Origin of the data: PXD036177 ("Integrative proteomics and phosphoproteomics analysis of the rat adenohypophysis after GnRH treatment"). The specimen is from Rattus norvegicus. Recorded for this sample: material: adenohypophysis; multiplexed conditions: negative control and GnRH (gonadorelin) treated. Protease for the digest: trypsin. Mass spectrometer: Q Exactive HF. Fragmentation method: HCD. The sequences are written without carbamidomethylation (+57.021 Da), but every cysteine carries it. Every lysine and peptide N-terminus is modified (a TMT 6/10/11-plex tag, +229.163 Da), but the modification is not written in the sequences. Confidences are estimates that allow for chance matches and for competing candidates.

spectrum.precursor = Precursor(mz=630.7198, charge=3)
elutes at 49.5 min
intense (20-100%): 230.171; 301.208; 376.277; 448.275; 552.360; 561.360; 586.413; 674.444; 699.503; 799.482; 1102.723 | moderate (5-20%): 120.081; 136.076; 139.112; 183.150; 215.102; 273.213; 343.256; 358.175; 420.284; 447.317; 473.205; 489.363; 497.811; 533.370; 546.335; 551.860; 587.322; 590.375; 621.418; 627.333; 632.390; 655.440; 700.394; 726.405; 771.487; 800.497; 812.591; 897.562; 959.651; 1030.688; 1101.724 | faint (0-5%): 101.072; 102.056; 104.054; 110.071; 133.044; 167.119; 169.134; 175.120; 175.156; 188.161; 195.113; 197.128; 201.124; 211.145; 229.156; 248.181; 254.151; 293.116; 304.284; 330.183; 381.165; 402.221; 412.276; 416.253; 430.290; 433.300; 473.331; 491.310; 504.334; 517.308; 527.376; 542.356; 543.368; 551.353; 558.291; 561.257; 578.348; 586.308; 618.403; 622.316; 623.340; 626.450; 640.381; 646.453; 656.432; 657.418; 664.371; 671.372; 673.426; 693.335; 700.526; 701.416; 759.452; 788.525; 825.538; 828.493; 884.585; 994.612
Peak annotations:
y1 +K	376.277
y2 +D	491.310
y3 +V	590.375
y5 +PI	800.497
y6 +P	897.562
y7 +P	994.612
y7^2+	497.811
y8^2+ +P	546.335
b1 +L	343.256
b3 +ED	587.322
b4 +L	700.394
b5 +V	799.482
y11-NH3^2+	701.416
a5	771.487
imm(E)	102.056
intact tag	230.171
Suggested sequence: LEDLVPPPPIVDK
Certainty: 99%
Modifications: only the fixed ones
Elemental formula: C83[13C]8H150N16[15N]2O24
Error: +5.1 ppm
Explained intensity: 24%
Bonds covered: 10 of 12
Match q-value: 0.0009
From protein: Nuclear receptor subfamily 4 group A member 1 (Nr4a1, P22829)
Precursor neutral mass: 1889.138 Da